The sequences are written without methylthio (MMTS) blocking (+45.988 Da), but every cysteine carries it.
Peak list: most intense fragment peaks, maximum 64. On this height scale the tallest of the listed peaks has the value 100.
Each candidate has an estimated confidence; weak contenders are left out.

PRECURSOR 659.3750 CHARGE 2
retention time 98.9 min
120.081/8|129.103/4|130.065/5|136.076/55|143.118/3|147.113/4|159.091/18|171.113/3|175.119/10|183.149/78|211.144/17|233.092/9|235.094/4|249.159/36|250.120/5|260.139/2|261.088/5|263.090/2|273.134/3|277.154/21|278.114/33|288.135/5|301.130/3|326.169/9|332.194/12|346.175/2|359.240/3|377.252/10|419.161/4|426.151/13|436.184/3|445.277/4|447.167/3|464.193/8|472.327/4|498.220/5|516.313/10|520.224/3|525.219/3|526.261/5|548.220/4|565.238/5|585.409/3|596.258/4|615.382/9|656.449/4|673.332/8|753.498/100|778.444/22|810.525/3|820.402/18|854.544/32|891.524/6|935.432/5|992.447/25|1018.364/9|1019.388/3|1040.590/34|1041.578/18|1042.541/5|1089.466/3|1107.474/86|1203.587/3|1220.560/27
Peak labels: 753.498 (y7), 136.076 (immonium Y), 278.114 (b2), 854.544 (y8), 159.091 (immonium W), 377.252 (y7²⁺), 175.119 (y1), 464.193 (b3), 261.088 (b2-NH3), 250.120 (a2), 565.238 (b4), 472.327 (y4), 548.220 (b4-NH3), 656.449 (y6), 359.240 (y3), 447.167 (b3-NH3), 585.409 (y5)
Call: YNWTPALIALR (very high)
Mods: none; Formula: C63H96N16O15; Calculated monoisotopic mass: 1316.7241 Da; Mass error: +8.6 ppm; Share of listed intensity explained: 35%; Backbone bonds with an ion: 8 of 10; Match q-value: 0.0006; Residues whose order the peaks leave open: Y1-N2, A9-L10

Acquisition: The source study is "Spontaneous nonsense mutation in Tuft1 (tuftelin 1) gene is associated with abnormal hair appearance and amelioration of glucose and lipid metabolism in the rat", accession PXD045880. The sample is from Rattus norvegicus. The study asks how a spontaneous nonsense mutation in the Tuft1 gene, found in the BXH6 recombinant inbred rat strain, affects glucose and lipid metabolism. Liver proteomes of four wild-type and four Tuft1 mutant BXH6 rats were compared by label-free DDA proteomics. Conditions of this sample: strain: BXH6 recombinant inbred; material: liver; genotype: wild type. The sample was digested using trypsin. The spectra come from Orbitrap Exploris 480, and fragmentation was by HCD.